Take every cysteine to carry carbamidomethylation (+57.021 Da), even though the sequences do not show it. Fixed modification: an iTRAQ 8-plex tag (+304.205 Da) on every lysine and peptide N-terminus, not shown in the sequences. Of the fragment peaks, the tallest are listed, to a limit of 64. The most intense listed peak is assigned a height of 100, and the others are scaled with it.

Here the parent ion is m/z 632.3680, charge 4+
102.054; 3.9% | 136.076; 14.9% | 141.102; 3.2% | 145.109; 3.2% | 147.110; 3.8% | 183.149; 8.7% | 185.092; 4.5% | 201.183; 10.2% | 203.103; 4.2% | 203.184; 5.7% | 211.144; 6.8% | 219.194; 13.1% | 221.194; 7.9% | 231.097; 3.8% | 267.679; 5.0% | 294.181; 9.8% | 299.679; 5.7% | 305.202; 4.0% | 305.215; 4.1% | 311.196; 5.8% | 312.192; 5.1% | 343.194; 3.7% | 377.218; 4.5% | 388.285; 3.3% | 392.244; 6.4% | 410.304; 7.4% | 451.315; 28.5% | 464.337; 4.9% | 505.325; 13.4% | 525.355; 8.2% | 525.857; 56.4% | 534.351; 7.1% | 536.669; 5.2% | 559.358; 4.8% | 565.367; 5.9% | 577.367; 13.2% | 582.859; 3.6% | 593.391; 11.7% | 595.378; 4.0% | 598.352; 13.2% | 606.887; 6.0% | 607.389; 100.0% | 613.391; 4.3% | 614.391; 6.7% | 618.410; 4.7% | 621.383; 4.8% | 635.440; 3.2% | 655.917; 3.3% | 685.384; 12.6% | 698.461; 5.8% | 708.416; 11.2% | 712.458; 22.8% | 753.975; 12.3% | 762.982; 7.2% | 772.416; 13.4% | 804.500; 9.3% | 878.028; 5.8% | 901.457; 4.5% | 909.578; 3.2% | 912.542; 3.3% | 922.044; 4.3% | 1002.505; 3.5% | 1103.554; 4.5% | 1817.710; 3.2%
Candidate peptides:
#1 SIIKYPLTTESSM[Oxidation]K | 99%
Modified residues: oxidation on M13 | Chemical formula: C92[13C]21H192N25[15N]3O33S | Monoisotopic mass: 2525.4543 Da | Precursor error: -4.5 ppm | Bond coverage: 13 of 13 | Neutral mass: 2525.443 Da
Fragment annotation: 102.054 [imm. E] | 136.076 [imm. Y] | 183.149 [internal-PL-CO] | 185.092 [internal-TT-H2O] | 203.103 [internal-TT] | 211.144 [internal-PL] | 231.097 [internal-TE] | 267.679 [y(2)-CH4SO^2] | 294.181 [internal-PLT-H2O] | 299.679 [y(2)^2] | 305.215 [cleaved tag] | 311.196 [y(3)-CH4SO^2] | 312.192 [internal-PLT] | 343.194 [y(3)^2] | 392.244 [b(1)] | 451.315 [y(1)] | 505.325 [b(2)] | 525.857 [b(4)^2] | 534.351 [y(2)-CH4SO] | 598.352 [y(2)] | 607.389 [b(5)^2] | 618.410 [b(3)] | 621.383 [y(3)-CH4SO] | 655.917 [b(6)^2] | 685.384 [y(3)] | 708.416 [y(4)-CH4SO] | 712.458 [b(7)^2] | 753.975 [b(8)-H2O^2] | 762.982 [b(8)^2] | 772.416 [y(4)] | 804.500 [b(9)-H2O^2] | 878.028 [b(10)^2] | 901.457 [y(5)] | 912.542 [b(11)-H2O^2] | 1002.505 [y(6)] | 1103.554 [y(7)]

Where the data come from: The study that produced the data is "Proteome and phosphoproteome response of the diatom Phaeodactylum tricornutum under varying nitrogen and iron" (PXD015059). Sample organism: Phaeodactylum tricornutum. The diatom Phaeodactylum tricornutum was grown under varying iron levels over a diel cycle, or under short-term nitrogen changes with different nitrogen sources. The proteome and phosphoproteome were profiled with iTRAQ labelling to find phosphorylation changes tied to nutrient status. The sample: material: cells; fraction: fraction 4. Instrument: LTQ Orbitrap Velos.